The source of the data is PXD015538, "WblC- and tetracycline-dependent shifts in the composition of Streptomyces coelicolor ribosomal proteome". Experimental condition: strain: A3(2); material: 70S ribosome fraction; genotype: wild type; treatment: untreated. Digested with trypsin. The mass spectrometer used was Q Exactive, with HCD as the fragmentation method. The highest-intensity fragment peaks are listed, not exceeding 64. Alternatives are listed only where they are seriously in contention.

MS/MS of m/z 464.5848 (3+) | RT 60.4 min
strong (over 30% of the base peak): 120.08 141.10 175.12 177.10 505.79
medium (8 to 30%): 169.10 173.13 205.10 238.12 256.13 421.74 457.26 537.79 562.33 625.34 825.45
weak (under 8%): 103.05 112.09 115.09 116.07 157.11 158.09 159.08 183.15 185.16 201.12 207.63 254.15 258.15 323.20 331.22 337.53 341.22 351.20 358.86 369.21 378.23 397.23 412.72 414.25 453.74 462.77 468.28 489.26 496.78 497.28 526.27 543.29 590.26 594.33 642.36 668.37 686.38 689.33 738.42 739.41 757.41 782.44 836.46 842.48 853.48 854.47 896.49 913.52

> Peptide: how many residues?
12 residues.

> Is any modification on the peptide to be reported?
Yes. Reportable: oxidation on M10.

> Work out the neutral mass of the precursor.
Applying (m/z − 1.00728) × 3 yields 1390.733 Da.

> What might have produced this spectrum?
GFLPASLVEM[Oxidation]RR 0.99

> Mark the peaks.
112.09 -> imm. R-17 | 120.08 -> imm. F | 141.10 -> internal PA-28 | 157.11 -> y1-18 | 158.09 -> y1-17 | 159.08 -> internal AS | 169.10 -> internal PA | 173.13 -> internal SL-28 | 175.12 -> y1 | 177.10 -> a2 | 201.12 -> internal SL | 205.10 -> b2 | 238.12 -> internal PAS-18 | 256.13 -> internal PAS | 331.22 -> y2 | 358.86 -> y9(3+) | 369.21 -> internal LPAS | 414.25 -> y3-64 | 421.74 -> y7-64(2+) | 453.74 -> y7(2+) | 457.26 -> y8-64(2+) | 468.28 -> internal PASLV | 489.26 -> y8(2+) | 505.79 -> y9-64(2+) | 537.79 -> y9(2+) | 543.29 -> y4-64 | 562.33 -> y10-64(2+) | 590.26 -> y4-17 | 594.33 -> y10(2+) | 642.36 -> y5-64 | 668.37 -> b7-18 | 686.38 -> b7 | 689.33 -> y5-17 | 842.48 -> y7-64 | 896.49 -> b9-18 | 913.52 -> y8-64